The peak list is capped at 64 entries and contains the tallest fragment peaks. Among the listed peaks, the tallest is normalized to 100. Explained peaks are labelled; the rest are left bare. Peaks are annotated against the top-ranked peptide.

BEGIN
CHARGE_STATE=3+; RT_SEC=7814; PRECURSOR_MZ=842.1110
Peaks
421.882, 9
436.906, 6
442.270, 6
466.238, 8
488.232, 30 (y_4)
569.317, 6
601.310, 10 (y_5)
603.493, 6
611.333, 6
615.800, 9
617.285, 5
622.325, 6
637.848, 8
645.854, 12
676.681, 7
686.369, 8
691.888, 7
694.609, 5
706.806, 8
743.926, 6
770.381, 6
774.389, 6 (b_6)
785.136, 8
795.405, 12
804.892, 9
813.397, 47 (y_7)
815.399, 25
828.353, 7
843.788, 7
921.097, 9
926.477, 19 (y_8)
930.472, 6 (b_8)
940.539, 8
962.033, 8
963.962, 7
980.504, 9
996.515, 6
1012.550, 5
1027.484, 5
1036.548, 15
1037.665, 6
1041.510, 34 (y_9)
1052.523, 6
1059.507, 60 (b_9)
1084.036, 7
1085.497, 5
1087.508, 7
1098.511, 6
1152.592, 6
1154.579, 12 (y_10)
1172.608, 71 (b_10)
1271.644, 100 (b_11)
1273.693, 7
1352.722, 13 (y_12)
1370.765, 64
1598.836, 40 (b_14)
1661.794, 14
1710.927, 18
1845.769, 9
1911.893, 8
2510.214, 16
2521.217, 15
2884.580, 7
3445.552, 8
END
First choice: RM(+15.99)VEEIGVELVVLDLPDLPEDK, probability 99%
Mods: oxidation on M2
Formula: C111H186N26O38S
Calculated mass: 2523.3142 Da
Matched intensity: 48%
Backbone bonds with an ion: 11 of 21
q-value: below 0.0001
From protein: Hypoxia up-regulated protein 1 (HYOU1, Q9Y4L1)
Observed mass: 2523.311 Da

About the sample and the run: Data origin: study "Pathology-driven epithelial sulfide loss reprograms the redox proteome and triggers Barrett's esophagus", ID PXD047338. Sample organism: Homo sapiens. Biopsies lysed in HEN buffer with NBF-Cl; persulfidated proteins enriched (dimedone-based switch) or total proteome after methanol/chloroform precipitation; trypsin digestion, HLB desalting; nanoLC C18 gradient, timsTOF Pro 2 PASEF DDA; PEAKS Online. Sample details: material: esophageal biopsy. The digest was prepared with trypsin. Analysis was carried out on timsTOF Pro 2.